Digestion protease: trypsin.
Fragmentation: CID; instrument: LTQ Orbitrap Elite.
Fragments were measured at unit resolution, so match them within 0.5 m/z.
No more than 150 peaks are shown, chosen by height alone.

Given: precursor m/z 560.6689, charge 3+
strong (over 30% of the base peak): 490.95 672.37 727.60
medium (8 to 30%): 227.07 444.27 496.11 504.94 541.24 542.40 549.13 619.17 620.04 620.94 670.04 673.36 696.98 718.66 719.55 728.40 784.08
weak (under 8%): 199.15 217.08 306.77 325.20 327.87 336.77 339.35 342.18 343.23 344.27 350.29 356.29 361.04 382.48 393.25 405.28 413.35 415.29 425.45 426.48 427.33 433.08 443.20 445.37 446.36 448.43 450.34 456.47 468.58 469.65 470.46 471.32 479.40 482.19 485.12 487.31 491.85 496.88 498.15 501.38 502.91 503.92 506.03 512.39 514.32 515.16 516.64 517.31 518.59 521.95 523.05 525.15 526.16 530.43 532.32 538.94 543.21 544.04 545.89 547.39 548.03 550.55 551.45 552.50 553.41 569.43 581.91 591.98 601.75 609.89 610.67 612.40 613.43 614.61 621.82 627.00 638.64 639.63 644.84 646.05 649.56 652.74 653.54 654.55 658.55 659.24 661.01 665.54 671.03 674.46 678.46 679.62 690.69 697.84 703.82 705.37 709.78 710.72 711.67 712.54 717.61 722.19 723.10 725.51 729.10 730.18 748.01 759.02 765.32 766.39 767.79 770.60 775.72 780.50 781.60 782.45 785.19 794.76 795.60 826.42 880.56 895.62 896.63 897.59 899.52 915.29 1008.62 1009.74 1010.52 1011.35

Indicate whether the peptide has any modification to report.
Negative.

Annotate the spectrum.
343.23 is y3; 444.27 is y4; 672.37 is y6; 514.32 is y9 2+; 670.04 is y12 2+; 727.60 is y13 2+; 784.08 is y14 2+; 227.07 is b2; 342.18 is b3; 443.20 is b4; 1008.62 is b9; 504.94 is b9 2+; 541.24 is y5-H2O; 199.15 is a2; 619.17 is b11 2+ or y11 2+; 445.37 is y4 13C; 673.36 is y6 13C; 1009.74 is b9 13C

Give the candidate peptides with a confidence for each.
LLDTPIKNLLDTPVK
Match confidence: 99%
Runners-up: n/a

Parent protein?
Methylcytosine dioxygenase TET2 (TET2, Q6N021), residues 1111 to 1125.

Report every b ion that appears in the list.
b2, b3, b4 and b9.

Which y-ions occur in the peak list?
y3, y4, y6, y9, y12, y13 and y14.